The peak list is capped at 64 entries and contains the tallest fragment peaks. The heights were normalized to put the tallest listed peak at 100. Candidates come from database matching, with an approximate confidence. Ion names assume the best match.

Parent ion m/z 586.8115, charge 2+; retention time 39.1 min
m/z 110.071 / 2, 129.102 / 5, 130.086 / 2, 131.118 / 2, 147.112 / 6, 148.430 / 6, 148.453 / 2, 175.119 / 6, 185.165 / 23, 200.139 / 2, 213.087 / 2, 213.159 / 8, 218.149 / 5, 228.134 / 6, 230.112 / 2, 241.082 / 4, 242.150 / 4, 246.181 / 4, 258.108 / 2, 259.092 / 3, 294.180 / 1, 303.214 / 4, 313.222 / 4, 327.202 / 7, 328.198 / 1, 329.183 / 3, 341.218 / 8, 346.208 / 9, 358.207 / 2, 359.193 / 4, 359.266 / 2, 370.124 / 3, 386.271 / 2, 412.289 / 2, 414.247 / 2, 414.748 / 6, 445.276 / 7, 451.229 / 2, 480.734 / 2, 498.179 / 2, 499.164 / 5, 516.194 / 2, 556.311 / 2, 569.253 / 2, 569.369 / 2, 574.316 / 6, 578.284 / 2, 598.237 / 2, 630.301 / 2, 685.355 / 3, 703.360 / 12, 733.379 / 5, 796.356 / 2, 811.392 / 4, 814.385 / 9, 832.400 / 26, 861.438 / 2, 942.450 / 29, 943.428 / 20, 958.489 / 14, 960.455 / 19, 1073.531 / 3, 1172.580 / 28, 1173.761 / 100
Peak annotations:
- 942.450: y8-18
- 832.400: y7
- 185.165: a2
- 943.428: y8-17
- 960.455: y8
- 703.360: y6
- 814.385: y7-18
- 346.208: y3
- 341.218: b3
- 213.159: b2
- 445.276: y4
- 574.316: y5
- 228.134: internal-VQ
- 147.112: y1
- 218.149: y2
- 129.102: y1-18
- 242.150: internal-LQ
- 241.082: internal-EE-18
- 313.222: a3
- 1073.531: y9
- 685.355: y6-18
- 329.183: y3-17
- 259.092: internal-EE
- 516.194: internal-QEEE
- 258.108: internal-QE
- 556.311: y5-18
- 480.734: y8^2
- 200.139: y2-18
- 230.112: internal-QE-28
- 130.086: y1-17
- 328.198: y3-18
Match: VLQEEEVQAK
Conf.: 99%
Competing matches: none found
Molecular formula: C50H85N13O19 | Monoisotopic mass: 1171.6085 Da | Error: -0.0 ppm | Intensity explained: 51% | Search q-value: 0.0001 | Precursor neutral mass: 1171.608 Da

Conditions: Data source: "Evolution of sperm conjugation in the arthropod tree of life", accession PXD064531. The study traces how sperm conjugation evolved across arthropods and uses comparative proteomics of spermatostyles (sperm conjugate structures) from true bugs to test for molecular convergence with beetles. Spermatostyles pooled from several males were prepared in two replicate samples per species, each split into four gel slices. For digestion, trypsin was used. Spectra from Orbitrap Fusion Lumos.